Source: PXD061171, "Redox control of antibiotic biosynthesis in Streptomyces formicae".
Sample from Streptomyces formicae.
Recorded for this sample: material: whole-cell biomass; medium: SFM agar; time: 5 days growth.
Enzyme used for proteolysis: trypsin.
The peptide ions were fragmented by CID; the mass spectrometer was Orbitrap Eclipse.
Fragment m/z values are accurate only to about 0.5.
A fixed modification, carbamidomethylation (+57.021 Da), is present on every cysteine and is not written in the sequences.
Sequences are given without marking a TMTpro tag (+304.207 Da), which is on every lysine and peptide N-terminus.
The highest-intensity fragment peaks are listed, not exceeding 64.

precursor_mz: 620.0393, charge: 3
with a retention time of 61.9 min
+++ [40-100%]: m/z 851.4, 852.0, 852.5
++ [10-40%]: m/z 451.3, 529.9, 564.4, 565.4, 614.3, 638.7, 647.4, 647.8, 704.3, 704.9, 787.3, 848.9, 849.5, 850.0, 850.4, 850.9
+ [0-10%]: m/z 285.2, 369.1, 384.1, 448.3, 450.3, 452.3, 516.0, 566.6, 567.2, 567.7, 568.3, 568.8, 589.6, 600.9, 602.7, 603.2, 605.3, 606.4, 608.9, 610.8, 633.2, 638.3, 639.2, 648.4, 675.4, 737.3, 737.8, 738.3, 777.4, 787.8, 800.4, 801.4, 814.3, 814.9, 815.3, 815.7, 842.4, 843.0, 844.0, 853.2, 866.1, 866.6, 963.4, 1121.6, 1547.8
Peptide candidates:
1. KGTYWYK (strong)
PTMs: only the fixed ones
Calculated mass: 1857.0970 Da
Backbone bonds with an ion: 4 of 6
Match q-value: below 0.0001
Observed mass: 1857.096 Da
Peak labels:
m/z 451.3: y1
m/z 800.4: y3
m/z 963.4: y4
m/z 1121.6: y6
m/z 448.3: b3 2+
m/z 529.9: b4 2+
m/z 704.3: b6 2+
m/z 452.3: y1 M+1
m/z 801.4: y3 M+1